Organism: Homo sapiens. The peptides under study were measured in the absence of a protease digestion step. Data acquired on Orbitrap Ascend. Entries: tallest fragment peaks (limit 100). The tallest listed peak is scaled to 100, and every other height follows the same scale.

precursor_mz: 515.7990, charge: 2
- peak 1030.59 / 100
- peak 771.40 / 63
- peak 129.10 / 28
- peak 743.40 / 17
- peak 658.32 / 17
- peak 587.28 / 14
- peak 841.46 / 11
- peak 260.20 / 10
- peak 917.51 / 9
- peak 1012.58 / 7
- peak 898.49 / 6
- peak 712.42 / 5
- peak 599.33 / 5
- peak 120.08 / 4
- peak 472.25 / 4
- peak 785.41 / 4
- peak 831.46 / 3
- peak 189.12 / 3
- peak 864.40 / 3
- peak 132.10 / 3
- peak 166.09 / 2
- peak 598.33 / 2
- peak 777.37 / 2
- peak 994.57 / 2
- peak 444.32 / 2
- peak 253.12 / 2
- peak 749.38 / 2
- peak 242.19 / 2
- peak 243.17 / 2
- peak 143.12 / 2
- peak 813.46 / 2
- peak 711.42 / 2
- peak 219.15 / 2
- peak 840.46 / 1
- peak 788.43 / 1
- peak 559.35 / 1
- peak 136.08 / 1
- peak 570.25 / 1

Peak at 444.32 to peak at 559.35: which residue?
The gap comes to 115.03. The residue that fits is aspartate (D), residue mass 115.03.

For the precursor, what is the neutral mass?
First m/z − 1.00728, then × 2: 1029.583 Da.

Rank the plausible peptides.
  RSLDDALKL (confidence 99%)

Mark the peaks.
132.10 -> y1+, 242.19 -> y2-H2O+, 243.17 -> y2-NH3+, 260.20 -> y2+, 444.32 -> y4+, 472.25 -> b4+, 559.35 -> y5+, 570.25 -> b5-NH3+, 587.28 -> b5+, 658.32 -> b6+, 743.40 -> a7+, 771.40 -> b7+, 1030.59 -> parent+

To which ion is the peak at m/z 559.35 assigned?
The ion y5+ accounts for m/z 559.35: the last 5 residues (DALKL), charge 1+.

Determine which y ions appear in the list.
y1, y2, y4 and y5.

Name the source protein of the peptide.
Dihydrofolate reductase (DHFR, P00374), residues 92 to 100; it is shared, with other genes numbering 1.